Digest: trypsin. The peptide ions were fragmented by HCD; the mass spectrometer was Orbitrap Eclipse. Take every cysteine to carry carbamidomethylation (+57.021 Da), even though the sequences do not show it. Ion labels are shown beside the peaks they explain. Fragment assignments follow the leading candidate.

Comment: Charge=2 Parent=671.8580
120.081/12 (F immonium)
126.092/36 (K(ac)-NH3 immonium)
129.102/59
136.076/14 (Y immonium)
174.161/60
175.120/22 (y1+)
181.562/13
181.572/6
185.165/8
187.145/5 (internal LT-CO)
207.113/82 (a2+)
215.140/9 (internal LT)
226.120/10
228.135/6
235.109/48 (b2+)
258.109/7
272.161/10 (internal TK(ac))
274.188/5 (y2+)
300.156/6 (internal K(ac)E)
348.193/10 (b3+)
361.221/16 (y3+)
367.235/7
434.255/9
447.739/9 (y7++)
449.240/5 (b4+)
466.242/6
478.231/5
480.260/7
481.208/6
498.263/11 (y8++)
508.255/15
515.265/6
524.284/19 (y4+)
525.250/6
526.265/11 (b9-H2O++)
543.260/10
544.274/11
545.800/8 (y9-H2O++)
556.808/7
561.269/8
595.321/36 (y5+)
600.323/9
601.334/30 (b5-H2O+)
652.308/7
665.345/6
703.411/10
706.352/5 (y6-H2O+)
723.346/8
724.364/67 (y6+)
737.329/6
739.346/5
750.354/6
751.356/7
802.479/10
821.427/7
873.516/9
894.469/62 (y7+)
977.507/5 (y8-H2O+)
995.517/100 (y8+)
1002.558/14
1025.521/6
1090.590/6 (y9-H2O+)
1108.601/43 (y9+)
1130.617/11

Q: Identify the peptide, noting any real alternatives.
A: SFLTK(ac)EAYSVR
ID confidence: confident, 99%